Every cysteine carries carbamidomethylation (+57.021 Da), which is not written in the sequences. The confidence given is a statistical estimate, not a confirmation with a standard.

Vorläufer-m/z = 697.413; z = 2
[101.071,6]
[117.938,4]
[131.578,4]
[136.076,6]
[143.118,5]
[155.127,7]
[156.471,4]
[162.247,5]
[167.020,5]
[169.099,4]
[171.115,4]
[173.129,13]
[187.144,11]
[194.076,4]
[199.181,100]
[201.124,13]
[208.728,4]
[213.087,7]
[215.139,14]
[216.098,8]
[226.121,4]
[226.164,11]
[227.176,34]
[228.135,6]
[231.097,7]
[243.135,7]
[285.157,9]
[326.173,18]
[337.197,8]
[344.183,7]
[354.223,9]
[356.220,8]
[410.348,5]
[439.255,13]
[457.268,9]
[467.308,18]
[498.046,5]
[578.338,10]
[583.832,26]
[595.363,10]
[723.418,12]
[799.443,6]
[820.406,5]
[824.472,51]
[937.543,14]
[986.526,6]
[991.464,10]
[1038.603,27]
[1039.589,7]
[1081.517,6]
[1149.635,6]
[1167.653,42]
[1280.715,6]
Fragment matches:
y1 155.127
y2 226.164
y3 354.223
y4 467.308
y5 595.363
y6 723.418
y7 824.472
y8 937.543
y9 1038.603
y10 1167.653
y11 1280.715
b2 227.176
b3 356.220
b4 457.268
b7 799.443
y3-NH3 337.197
y5-NH3 578.338
y10-H2O 1149.635
b4-H2O 439.255
a2 199.181
internal TL-CO 187.144
internal ET-H2O 213.087
internal TL 215.139
internal ET 231.097
internal IE 243.135
internal IET-H2O 326.173
internal IET 344.183
Q immonium 101.071
Candidates, best first: {"IIETLTQQLQAK(+8)": 0.99}
Modifications: a heavy SILAC label on K12 | Share of listed intensity explained: 73% | Bond coverage: 11 of 11 | Protein match: Prefoldin subunit 2 (PFDN2, Q9UHV9)

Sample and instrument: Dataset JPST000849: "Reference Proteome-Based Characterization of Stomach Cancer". The biological source of the sample is Homo sapiens. Digest: trypsin. Acquisition details: instrument Q Exactive, fragmentation HCD.